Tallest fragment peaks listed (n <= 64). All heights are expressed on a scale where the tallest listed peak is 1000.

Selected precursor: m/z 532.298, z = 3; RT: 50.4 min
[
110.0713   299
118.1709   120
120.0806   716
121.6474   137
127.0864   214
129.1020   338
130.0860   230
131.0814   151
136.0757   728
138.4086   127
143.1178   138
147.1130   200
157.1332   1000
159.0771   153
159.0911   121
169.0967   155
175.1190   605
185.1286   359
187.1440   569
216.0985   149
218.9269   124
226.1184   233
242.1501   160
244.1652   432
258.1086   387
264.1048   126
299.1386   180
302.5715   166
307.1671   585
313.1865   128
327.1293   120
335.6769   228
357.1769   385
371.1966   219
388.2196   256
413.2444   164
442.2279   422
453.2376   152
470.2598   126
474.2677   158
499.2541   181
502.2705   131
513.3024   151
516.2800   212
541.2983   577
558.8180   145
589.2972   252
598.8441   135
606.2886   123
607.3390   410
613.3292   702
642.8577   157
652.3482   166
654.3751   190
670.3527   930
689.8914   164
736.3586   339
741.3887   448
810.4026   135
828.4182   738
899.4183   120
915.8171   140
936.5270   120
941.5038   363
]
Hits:
  ALQEVILSAGPQGSPK (confident)
Mods: none | Bond coverage: 13 of 15 | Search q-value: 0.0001 | From protein: Glucose-methanol-choline oxidoreductase N-terminal domain-containing protein (ASPBRDRAFT_134278, A0A1L9U9G4) | Position in protein: 264-279
Peak assignments:
[
110.0713   299 = ?
118.1709   120 = ?
120.0806   716 = ?
121.6474   137 = ?
127.0864   214 = ?
129.1020   338 = y1-18
130.0860   230 = y1-17
131.0814   151 = internal SA-28
136.0757   728 = ?
138.4086   127 = ?
143.1178   138 = ?
147.1130   200 = y1
157.1332   1000 = a2
159.0771   153 = internal SA
159.0911   121 = ?
169.0967   155 = ?
175.1190   605 = ?
185.1286   359 = b2
187.1440   569 = ?
216.0985   149 = internal SAG
218.9269   124 = ?
226.1184   233 = internal PQ
242.1501   160 = internal LQ
244.1652   432 = y2
258.1086   387 = internal QE
264.1048   126 = ?
299.1386   180 = ?
302.5715   166 = ?
307.1671   585 = y6^2
313.1865   128 = b3
327.1293   120 = ?
335.6769   228 = y7^2
357.1769   385 = internal QEV
371.1966   219 = y8^2
388.2196   256 = y4
413.2444   164 = ?
442.2279   422 = b4
453.2376   152 = ?
470.2598   126 = internal LQEV
474.2677   158 = ?
499.2541   181 = y5-17
502.2705   131 = ?
513.3024   151 = a5
516.2800   212 = y5
541.2983   577 = b5
558.8180   145 = ?
589.2972   252 = ?
598.8441   135 = ?
606.2886   123 = ?
607.3390   410 = ?
613.3292   702 = y6
642.8577   157 = ?
652.3482   166 = y7-18
654.3751   190 = b6
670.3527   930 = y7
689.8914   164 = ?
736.3586   339 = ?
741.3887   448 = y8
810.4026   135 = y9-18
828.4182   738 = y9
899.4183   120 = ?
915.8171   140 = ?
936.5270   120 = ?
941.5038   363 = y10
]

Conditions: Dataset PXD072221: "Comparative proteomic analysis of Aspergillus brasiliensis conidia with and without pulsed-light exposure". Source organism: Aspergillus brasiliensis CBS 101740. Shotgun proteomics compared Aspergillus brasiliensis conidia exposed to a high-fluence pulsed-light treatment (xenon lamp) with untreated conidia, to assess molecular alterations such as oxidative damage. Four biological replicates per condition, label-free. Sample conditions: strain: CBS 101740; material: conidia; treatment: untreated control; dose: 0 J/cm2. Proteolysis: trypsin. Data were collected on Q Exactive HF.